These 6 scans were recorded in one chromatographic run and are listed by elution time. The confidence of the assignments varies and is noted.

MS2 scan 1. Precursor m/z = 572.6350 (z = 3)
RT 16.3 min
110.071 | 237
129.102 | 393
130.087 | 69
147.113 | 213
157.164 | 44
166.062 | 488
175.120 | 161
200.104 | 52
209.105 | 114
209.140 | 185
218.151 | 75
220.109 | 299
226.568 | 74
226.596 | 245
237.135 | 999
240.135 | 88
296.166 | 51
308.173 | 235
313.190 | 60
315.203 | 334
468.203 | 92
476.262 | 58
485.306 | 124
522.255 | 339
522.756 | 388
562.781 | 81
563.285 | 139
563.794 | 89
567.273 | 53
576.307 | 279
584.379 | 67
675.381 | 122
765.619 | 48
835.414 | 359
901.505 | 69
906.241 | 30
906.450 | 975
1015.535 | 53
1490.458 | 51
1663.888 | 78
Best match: KNKEEGEESTVAVPAK (highly likely)
Peak assignments: {"129.102": "y1-H2O", "130.087": "y1-NH3", "147.113": "y1", "218.151": "y2", "315.203": "y3", "485.306": "y5", "584.379": "y6", "901.505": "y9"}

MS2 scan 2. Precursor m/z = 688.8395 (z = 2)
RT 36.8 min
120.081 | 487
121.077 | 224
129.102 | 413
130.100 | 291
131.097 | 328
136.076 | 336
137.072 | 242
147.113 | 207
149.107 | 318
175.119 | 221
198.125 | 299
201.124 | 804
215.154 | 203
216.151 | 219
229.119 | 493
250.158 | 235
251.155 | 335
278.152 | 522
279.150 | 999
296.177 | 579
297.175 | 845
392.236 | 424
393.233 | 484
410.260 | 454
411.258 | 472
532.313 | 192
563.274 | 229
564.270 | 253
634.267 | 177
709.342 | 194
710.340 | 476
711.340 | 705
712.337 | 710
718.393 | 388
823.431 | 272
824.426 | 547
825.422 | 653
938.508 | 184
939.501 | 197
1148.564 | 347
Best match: VEEDSVWSQVAK (highly likely)
Peak assignments: {"129.102": "y1-H2O", "147.113": "y1", "201.124": "a2", "229.119": "b2", "532.313": "y5", "718.393": "y6", "1148.564": "y10"}

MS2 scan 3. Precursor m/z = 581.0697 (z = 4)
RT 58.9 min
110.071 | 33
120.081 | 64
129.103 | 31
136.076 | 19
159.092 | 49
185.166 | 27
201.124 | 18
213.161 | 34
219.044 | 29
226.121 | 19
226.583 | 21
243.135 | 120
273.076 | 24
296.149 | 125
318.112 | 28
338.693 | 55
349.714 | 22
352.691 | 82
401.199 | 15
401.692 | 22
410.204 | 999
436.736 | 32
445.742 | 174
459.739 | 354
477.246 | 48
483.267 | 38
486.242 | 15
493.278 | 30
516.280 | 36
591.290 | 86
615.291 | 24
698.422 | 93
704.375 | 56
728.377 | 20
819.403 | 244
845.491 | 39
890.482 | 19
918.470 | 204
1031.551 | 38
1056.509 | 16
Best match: LSTQVKPLIWVEAQIESHSR (highly likely)
Peak assignments: {"110.071": "imm H", "159.092": "imm W", "201.124": "b2", "486.242": "y4", "615.291": "y5", "728.377": "y6", "845.491": "b15-NH3++", "1056.509": "y9"}

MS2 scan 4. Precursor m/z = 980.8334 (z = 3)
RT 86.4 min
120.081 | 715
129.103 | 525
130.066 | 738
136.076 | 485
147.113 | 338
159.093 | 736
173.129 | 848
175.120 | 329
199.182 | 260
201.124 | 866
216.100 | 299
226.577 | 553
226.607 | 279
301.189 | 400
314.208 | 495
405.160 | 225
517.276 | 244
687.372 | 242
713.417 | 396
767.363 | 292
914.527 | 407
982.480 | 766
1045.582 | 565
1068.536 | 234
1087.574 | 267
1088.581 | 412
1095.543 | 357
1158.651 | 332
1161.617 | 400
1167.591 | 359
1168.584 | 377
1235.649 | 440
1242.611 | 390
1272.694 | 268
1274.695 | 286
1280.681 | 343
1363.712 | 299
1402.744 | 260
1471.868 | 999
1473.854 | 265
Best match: SAGIQSDVAASALVGASNVFGTAVASSLM(ox)DK (about even)
Peak assignments: {"120.081": "imm F", "129.103": "y1-H2O", "147.113": "y1", "216.100": "b3", "767.363": "y7", "1095.543": "y11", "1242.611": "y12"}

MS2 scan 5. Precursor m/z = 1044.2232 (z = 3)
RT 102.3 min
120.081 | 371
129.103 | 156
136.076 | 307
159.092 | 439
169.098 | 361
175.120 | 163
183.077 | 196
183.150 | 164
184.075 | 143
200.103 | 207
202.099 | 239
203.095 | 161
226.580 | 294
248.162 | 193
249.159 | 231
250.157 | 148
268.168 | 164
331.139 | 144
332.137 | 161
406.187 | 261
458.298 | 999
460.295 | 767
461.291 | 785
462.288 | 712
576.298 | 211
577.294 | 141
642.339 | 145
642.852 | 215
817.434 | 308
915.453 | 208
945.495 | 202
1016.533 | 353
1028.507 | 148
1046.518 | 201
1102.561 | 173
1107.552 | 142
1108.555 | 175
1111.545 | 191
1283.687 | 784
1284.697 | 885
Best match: LSMTENVASILSLDEMLPAVAQGAIGIAC(cam)R (highly likely)
Peak assignments: {"175.120": "y1", "406.187": "y3", "576.298": "y5", "817.434": "y8", "945.495": "y9", "1016.533": "y10", "1028.507": "b10-H2O", "1046.518": "b10", "1283.687": "y13", "1284.697": "y13 isotope"}

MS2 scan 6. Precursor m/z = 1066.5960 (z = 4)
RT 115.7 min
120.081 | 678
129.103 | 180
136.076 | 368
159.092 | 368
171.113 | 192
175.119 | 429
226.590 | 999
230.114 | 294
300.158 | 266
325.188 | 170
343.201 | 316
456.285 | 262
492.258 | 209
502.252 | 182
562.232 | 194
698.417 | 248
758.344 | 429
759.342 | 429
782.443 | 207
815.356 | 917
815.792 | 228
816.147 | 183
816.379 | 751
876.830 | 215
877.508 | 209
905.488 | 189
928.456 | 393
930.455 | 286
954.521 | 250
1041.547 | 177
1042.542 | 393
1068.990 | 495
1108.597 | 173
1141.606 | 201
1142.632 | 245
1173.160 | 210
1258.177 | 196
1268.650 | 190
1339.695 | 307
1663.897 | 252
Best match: TGALLLDGNTLNYFGKNIPINLVLAVVAEVVLLGGAEYYR (about even)
Peak assignments: {"120.081": "imm F", "136.076": "imm Y", "175.119": "y1", "230.114": "b3", "300.158": "internal VAE", "325.188": "b4-H2O", "343.201": "b4", "456.285": "b5", "758.344": "y6", "815.356": "y7", "928.456": "y8", "1041.547": "y9"}

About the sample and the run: Sample organism: Arabidopsis thaliana. Sample conditions: strain: Col-0; genotype: wild type; treatment: 15N metabolic labelling. The digest was prepared with trypsin. Measured on Orbitrap Exploris 240 (HCD).